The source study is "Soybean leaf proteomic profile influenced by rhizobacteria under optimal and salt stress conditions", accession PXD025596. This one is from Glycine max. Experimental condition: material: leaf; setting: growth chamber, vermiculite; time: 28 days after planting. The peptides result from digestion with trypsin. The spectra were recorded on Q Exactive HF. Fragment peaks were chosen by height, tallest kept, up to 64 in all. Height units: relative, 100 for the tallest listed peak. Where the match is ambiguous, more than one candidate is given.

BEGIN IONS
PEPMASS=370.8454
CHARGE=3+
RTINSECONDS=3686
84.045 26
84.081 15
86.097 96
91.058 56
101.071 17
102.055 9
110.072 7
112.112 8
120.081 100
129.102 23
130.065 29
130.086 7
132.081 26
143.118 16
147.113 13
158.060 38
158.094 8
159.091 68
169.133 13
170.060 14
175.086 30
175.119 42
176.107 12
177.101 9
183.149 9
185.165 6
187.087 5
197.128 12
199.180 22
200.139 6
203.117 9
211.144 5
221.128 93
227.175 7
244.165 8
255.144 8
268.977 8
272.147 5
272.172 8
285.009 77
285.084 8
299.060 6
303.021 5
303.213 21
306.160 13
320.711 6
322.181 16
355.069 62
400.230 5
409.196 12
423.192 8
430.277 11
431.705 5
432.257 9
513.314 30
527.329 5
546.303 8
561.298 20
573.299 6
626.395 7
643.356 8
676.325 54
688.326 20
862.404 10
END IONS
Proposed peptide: TFWDEEKR
How sure: 0.99
Calculated mass: 1109.5142 Da
Error: +0.2 ppm
Share of listed intensity explained: 37%
Bonds covered: 6 of 7
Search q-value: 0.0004
Neutral mass: 1109.514 Da
Fragment matches: 84.045 is imm(E-H2O); 84.081 is imm(K-NH3); 102.055 is imm(E); 120.081 is imm(F); 158.094 is y1-NH3; 159.091 is imm(W); 175.119 is y1; 221.128 is a2; 272.147 is y4-H2O^2; 303.213 is y2; 423.192 is y6-NH3^2; 431.705 is y6^2; 432.257 is y3; 561.298 is y4; 676.325 is y5; 862.404 is y6